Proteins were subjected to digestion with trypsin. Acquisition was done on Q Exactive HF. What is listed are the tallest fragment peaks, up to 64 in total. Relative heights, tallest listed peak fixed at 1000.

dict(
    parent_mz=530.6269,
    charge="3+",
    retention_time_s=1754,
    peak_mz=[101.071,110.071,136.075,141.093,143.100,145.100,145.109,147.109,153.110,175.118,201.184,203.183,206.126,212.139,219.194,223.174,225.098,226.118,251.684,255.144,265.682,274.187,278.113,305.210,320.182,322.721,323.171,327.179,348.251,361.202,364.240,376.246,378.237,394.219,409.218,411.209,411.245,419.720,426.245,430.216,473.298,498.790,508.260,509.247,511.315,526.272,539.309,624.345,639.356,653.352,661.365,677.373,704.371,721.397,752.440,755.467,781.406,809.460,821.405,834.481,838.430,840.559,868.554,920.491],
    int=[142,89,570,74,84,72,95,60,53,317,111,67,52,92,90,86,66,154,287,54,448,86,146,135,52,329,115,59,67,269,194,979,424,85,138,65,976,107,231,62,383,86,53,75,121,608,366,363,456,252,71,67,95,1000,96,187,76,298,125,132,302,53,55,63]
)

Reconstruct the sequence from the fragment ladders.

Precursor m/z = 530.6269, charge = 3+, neutral mass = 1588.859 Da.

For the y series, read from the C-terminus and start from water plus a proton (19.018):
y1 175.118: +156.100 = R
y2 274.187: +99.069 = V
y3 411.245: +137.058 = H
y4 526.272: +115.027 = maybe D
y5 639.356: +113.084 = L/I
y6 752.440: +113.084 = L/I
y7 809.460: +57.020 = G
Spacing between the final y ion and MH+: 780.41 = a gap, left open

From the N-terminus, the b series, with one proton (1.007) as its origin:
b1 376.246: +375.239 = A with the terminal +304.21
b2 539.309: +163.063 = Y
b3 653.352: +114.043 = N
b4 781.406: +128.054 = Q
b5 838.430: +57.024 = G

So far the sequence reads [+304.2054]-AYNQGLL[gap 115.027]HVR, with masses in place of the unread parts. Leu and Ile weigh the same, so both are written L.

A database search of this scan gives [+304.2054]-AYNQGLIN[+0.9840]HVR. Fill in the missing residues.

- N[+0.9840]: calculated 115.027, observed 115.027
Its calculated mass is 1588.863 Da, and the precursor gives 1588.859.

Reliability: 0.99
Matched peaks:
* 175.118 = y1
* 274.187 = y2
* 411.245 = y3
* 206.126 = y3^2+
* 526.272 = y4
* 639.356 = y5
* 320.182 = y5^2+
* 752.440 = y6
* 809.460 = y7
* 376.246 = b1
* 539.309 = b2
* 653.352 = b3
* 781.406 = b4
* 838.430 = b5
* 394.219 = y3-NH3
* 508.260 = y4-H2O
* 509.247 = y4-NH3
* 920.491 = y8-NH3
* 821.405 = b5-NH3
* 348.251 = a1
* 511.315 = a2
* 278.113 = int YN
* 101.071 = Imm-Q
* 110.071 = Imm-H
* 136.075 = Imm-Y
* 305.210 = tag ion